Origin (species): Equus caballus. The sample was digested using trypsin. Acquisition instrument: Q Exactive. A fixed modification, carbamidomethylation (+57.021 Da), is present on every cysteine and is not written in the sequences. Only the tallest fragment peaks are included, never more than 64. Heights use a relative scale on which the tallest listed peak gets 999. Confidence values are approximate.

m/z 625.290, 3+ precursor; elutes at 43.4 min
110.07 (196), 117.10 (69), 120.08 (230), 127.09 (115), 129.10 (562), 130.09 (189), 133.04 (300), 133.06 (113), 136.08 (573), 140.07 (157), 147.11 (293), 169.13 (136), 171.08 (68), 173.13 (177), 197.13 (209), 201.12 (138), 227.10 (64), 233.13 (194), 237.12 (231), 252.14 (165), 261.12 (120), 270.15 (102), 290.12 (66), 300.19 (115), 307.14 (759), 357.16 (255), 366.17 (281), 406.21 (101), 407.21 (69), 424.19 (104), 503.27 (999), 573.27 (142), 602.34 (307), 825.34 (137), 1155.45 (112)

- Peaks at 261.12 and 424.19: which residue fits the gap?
  The spacing comes out at 163.07. That corresponds to tyrosine (Y), residue mass 163.06.

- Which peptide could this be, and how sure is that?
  {"YPYTGQDCSTVVPVCK": 0.99}

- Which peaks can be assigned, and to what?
  129.10 is y1-18, 130.09 is y1-17, 133.04 is imm. C(cam), 136.08 is imm. Y, 147.11 is y1, 169.13 is internal VP-28, 173.13 is internal TV-28, 197.13 is internal VP, 201.12 is internal TV, 233.13 is a2, 252.14 is y4^2+, 261.12 is b2, 290.12 is y2-17, 300.19 is internal TVV, 307.14 is y2, 357.16 is internal PVC, 406.21 is y3, 424.19 is b3, 503.27 is y4, 602.34 is y5, 825.34 is b7, 1155.45 is b10-18

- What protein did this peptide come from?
  Hyaluronan binding protein 2 (HABP2, F6VZ73), residues 112 to 127.

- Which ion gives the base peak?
  The m/z 503.27 peak is y4, meaning the last 4 residues (PVCK), charge 1+.

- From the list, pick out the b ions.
  b2, b3 and b7.

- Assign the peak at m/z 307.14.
  The signal at m/z 307.14 corresponds to y2, namely the last 2 residues (CK), charge 1+.